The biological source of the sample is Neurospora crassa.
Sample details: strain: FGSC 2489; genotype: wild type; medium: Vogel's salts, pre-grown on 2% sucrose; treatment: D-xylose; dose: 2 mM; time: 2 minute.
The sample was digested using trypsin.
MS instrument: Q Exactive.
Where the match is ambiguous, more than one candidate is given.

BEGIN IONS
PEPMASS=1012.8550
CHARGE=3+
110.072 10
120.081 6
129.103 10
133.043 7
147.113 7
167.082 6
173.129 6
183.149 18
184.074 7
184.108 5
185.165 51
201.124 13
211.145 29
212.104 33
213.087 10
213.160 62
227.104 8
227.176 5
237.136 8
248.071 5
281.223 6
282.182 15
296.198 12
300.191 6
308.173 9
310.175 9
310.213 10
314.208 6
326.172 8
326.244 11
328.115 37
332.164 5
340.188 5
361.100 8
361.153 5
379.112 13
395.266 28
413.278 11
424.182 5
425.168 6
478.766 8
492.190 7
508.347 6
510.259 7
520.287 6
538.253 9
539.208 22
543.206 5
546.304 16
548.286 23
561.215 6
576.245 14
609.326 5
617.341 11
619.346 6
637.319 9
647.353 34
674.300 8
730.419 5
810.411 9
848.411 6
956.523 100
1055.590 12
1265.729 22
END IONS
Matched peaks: 147.113: y1 +K; 310.175: y2 +Y; 546.304: y4 +HV; 617.341: y5 +A; 730.419: y6 +I; 956.523: y8 +PE; 478.766: y8 2+; 1055.590: y9 +V; 1265.729: y11 +PL; 213.160: b2 +VL; 326.244: b3 +L; 413.278: b4 +S; 129.103: y1-H2O; 395.266: b4-H2O; 508.347: b5-H2O; 185.165: a2; 173.129: internal-LS-CO; 183.149: internal-PL-CO; 184.108: internal-PN-CO; 201.124: internal-LS; 211.145: internal-PL; 212.104: internal-PN; 213.087: internal-DP; 227.104: internal-PE; 227.176: internal-LL; 237.136: internal-HV; 248.071: internal-C(cam)S; 296.198: internal-LLS-H2O; 308.173: internal-AHV; 310.213: internal-PLV; 314.208: internal-LLS; 326.172: internal-DPL; 328.115: internal-PDD; 332.164: internal-SML; 340.188: internal-PEI; 361.100: internal-C(cam)SM-H2O; 361.153: internal-SIC(cam); 379.112: internal-C(cam)SM; 424.182: internal-DPNP; 425.168: internal-PDDP; 538.253: internal-PDDPL; 539.208: internal-PNPDD; 548.286: internal-PEIAH; 637.319: internal-PDDPLV; 647.353: internal-PEIAHV; 110.072: imm. H; 133.043: imm. C(cam)
Candidates:
- VLLSIC(cam)SMLTDPNPDDPLVPEIAHVYK	fairly high
Calculated monoisotopic mass: 3035.5348 Da | Error: +2.8 ppm | Share of listed intensity explained: 86% | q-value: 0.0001 | From protein: Ubiquitin-conjugating enzyme E2-16 kDa (NCU02289, Q7RVS7) | Organism: Neurospora crassa | Measured neutral mass: 3035.543 Da